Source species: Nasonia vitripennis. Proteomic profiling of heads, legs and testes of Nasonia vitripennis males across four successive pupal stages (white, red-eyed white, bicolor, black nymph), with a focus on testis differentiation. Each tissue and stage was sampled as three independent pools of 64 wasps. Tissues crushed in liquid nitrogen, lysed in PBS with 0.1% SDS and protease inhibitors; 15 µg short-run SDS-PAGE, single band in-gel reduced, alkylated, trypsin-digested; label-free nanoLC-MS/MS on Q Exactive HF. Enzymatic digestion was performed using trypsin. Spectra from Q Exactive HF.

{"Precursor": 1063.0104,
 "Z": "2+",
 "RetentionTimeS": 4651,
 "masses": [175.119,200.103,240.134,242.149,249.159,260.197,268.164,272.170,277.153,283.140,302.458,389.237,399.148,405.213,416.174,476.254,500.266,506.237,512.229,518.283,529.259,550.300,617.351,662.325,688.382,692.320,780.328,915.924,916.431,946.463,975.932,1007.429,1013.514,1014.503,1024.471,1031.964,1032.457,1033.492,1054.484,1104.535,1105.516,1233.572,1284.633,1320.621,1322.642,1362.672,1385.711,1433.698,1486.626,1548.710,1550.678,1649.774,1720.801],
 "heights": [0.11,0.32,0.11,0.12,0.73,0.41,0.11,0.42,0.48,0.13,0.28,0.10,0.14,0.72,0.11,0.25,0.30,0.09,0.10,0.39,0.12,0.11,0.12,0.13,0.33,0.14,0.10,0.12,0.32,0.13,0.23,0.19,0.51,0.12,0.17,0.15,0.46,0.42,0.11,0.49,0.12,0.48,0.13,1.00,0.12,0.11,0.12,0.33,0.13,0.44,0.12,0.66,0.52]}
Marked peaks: 200.103 int(QA); 242.149 int(IQ); 249.159 a2; 260.197 y2; 277.153 b2; 389.237 y3; 405.213 b3; 416.174 int(QATD); 476.254 b4; 500.266 y4-H2O; 518.283 y4; 617.351 y5; 688.382 y6; 692.320 b6; 915.924 y17-H2O++; 916.431 y17-NH3++; 946.463 y8; 1033.492 y9; 1054.484 precursor-NH3++; 1104.535 y10; 1233.572 y11; 1320.621 y12; 1433.698 y13; 1548.710 y14; 1649.774 y15; 1720.801 y16
Suggested sequence: YIQATDLSEASEEAVEEKL, near certain
Mods: none; Calculated mass: 2124.0110 Da; Explained intensity: 67%; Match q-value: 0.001; Protein: ADF-H domain-containing protein (100113672, A0A7M7LJ61)